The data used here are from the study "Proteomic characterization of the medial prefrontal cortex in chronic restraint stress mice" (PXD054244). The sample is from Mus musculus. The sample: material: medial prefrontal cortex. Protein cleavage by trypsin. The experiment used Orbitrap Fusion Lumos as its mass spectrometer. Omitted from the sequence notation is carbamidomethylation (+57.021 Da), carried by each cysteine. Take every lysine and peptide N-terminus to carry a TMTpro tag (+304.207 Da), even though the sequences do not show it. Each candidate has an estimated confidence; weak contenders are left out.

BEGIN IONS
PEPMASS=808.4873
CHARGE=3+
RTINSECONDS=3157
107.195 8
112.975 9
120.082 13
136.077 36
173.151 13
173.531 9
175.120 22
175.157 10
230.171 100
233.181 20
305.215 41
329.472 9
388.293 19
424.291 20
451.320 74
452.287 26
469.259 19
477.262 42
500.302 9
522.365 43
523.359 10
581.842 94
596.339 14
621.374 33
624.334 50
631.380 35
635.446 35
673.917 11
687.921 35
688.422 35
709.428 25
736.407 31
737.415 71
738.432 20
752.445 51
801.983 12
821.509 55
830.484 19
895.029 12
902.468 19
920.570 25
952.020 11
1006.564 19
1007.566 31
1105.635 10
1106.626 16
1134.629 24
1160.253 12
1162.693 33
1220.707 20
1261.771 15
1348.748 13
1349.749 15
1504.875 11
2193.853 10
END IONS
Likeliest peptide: FYKDVLEVGELAK
Confidence in the match: 99%
Share of listed intensity explained: 47%
Protein match: N-alpha-acetyltransferase 50 (Naa50, Q6PGB6)
Organism: Mus musculus
Fragment annotation: 120.08 [imm(F)]; 136.08 [imm(Y)]; 305.22 [cleaved tag]; 424.29 [a(1)]; 451.32 [y(1)]; 452.29 [b(1)]; 522.37 [y(2)]; 581.84 [b(4)(2+)]; 631.38 [b(5)(2+)]; 635.45 [y(3)]; 687.92 [b(6)(2+)]; 688.42 [b(6)(2+)+i]; 752.45 [b(7)(2+)]; 801.98 [b(8)(2+)]; 821.51 [y(5)]; 830.48 [b(9)(2+)]; 920.57 [y(6)]; 1162.69 [b(4)]; 1261.77 [y(9)]